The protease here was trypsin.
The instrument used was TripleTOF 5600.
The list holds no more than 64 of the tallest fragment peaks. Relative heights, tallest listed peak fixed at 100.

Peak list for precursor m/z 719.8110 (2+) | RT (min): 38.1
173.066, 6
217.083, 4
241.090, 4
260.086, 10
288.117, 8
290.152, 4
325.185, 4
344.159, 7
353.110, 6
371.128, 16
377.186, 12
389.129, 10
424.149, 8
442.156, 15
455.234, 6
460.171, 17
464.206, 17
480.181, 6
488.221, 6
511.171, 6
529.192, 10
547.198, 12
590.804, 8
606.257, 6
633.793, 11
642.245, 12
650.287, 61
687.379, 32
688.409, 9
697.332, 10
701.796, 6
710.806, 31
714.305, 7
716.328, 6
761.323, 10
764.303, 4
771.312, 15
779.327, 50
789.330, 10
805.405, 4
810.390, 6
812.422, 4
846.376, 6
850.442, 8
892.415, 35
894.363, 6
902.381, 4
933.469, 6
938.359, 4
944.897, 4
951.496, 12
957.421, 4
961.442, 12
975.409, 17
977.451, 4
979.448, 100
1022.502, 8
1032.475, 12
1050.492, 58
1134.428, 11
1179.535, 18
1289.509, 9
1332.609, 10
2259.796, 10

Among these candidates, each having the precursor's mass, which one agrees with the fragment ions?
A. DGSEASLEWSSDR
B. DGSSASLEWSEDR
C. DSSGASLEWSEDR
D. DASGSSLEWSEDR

A: DGSEASLEWSSDR.

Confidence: 0.99
Fragment ions: 217.083 SE internal; 260.086 b3; 288.117 SEA internal; 389.129 b4; 442.156 b5-H2O; 460.171 b5; 464.206 y4; 529.192 b6-H2O; 547.198 b6; 633.793 y11++; 650.287 y5; 710.806 prec-H2O++; 761.323 y6-H2O; 771.312 b8-H2O; 779.327 y6; 789.330 b8; 892.415 y7; 961.442 y8-H2O; 975.409 b9; 979.448 y8; 1032.475 y9-H2O; 1050.492 y9; 1179.535 y10